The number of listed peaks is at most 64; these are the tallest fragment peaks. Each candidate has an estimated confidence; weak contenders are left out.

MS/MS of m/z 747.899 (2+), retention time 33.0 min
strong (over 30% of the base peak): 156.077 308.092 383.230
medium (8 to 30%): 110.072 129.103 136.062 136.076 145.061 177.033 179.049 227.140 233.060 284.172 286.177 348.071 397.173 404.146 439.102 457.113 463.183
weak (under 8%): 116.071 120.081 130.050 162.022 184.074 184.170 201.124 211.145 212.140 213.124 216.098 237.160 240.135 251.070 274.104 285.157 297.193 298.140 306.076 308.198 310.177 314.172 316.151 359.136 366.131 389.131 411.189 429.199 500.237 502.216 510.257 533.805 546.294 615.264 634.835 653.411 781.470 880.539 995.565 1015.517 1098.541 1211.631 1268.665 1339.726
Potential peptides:
* [+42.0106]-ALSDADVQKQIKH - firm
Modifications: acetylation on the N-terminus
Formula: C64H107N19O22
Calculated monoisotopic mass: 1493.7838 Da
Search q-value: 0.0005
Protein match: V-type proton ATPase subunit E 1 (Atp6v1e1, P50518)
Precursor neutral mass: 1493.783 Da
Order not fixed by the main ion series: A1-L2, K9-Q10
Fragment annotation: H immonium at 110.07 | y1 at 156.08 | b2 at 227.14 | internal SDA at 274.10 | y2 at 284.17 | a3 at 286.18 | internal LSD-H2O at 298.14 | b3 at 314.17 | internal LSD at 316.15 | internal SDAD at 389.13 | b4-H2O at 411.19 | b4 at 429.20 | b5 at 500.24 | y9^2 at 533.81 | b6 at 615.26 | y11^2 at 634.84 | y5 at 653.41 | y6 at 781.47 | y7 at 880.54 | y8 at 995.57 | b10 at 1098.54 | b11 at 1211.63 | y11 at 1268.67 | b12 at 1339.73

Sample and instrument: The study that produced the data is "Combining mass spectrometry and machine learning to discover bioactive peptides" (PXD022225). The analysed material came from Mus musculus. Experimental condition: material: liver; strain: C57BL/KS; genotype: Lepr db/+; health: lean control; time: age 15 weeks. Note that the peptides were measured with no protease digestion. The fragmentation method was HCD.